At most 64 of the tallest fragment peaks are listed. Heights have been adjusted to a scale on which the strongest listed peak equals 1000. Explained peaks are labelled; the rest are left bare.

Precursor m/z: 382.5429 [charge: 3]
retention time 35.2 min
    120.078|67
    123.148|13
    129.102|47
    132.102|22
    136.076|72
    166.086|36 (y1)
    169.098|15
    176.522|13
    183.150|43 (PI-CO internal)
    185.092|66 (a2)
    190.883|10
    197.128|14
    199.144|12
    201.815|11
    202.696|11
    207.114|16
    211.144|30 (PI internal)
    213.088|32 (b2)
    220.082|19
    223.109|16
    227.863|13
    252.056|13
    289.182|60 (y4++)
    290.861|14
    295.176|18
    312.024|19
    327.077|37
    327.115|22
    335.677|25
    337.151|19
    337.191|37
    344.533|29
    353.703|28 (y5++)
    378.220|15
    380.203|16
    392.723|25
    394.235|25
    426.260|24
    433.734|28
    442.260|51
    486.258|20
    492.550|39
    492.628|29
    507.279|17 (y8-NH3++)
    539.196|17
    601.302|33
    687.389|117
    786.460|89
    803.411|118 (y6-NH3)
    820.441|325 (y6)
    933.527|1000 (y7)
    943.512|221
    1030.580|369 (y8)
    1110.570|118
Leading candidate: DPINERRVF (0.99)
PTMs: none; Molecular formula: C50H80N16O15; Calculated mass: 1144.5989 Da; Mass error: +6.9 ppm; Intensity explained: 59%; Backbone bonds with an ion: 6 of 8; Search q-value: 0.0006; Organism: Homo sapiens

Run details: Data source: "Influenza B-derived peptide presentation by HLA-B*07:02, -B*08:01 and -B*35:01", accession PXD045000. Sample from Homo sapiens. Recorded for this sample: strain: C1R.B*35:01; material: B-lymphoblastoid cells; genotype: transfected with HLA-B*35:01; treatment: uninfected; extract: HLA class I peptides immunopurified with W6/32 antibody; fraction: pool 5. Protease digestion: not performed. Acquired on Q Exactive.